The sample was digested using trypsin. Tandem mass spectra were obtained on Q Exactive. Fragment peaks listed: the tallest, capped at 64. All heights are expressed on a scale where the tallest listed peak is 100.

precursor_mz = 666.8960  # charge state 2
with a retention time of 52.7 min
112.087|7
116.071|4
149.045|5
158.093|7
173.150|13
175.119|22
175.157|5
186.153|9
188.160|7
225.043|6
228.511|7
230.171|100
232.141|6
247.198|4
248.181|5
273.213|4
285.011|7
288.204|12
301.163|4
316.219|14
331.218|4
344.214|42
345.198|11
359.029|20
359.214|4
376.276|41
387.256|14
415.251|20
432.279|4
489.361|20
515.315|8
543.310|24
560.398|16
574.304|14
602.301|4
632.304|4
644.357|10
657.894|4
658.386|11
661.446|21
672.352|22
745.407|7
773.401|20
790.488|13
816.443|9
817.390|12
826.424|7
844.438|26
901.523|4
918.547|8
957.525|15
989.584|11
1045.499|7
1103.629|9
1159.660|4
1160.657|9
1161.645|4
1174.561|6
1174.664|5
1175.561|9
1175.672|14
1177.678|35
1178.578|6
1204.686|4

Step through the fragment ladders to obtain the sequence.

Charge 2+ and m/z 666.8960 put the neutral mass of the precursor at 1331.777 Da.

Series: y; read from: C-terminus; start: water plus a proton (19.018):
y1 376.276: +357.258 = K(+229.16)
y2 489.361: +113.085 = L/I
y3 560.398: +71.037 = A
y4 661.446: +101.048 = T
y5 790.488: +129.042 = E
y6 918.547: +128.059 = Q
y7 989.584: +71.037 = A
Mass difference, last y ion to MH+: 343.20 = N with the terminal +229.16

b ions: N-terminus first, starting mass one proton (1.007):
b1 344.214: +343.207 = N with the terminal +229.16
b2 415.251: +71.037 = A
b3 543.310: +128.059 = Q
b4 672.352: +129.042 = E
b5 773.401: +101.049 = T
b6 844.438: +71.037 = A
b7 957.525: +113.087 = L/I
Step from the last b ion to MH+ less water: 357.25 = K(+229.16)

The spectrum is assigned to (tmt)-NAQETALK(tmt), calculated mass 1331.781 Da. Telling L from I takes more than these masses.

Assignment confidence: confident
What each peak is: 230.17 (intact tag); 316.22 (a1); 344.21 (b1); 376.28 (y1); 387.26 (a2); 415.25 (b2); 489.36 (y2); 515.32 (a3); 543.31 (b3); 560.40 (y3); 644.36 (a4); 657.89 (p-18^2); 658.39 (p-17^2); 661.45 (y4); 672.35 (b4); 745.41 (a5); 773.40 (b5); 790.49 (y5); 816.44 (a6); 826.42 (b6-18); 844.44 (b6); 901.52 (y6-17); 918.55 (y6); 957.53 (b7); 989.58 (y7)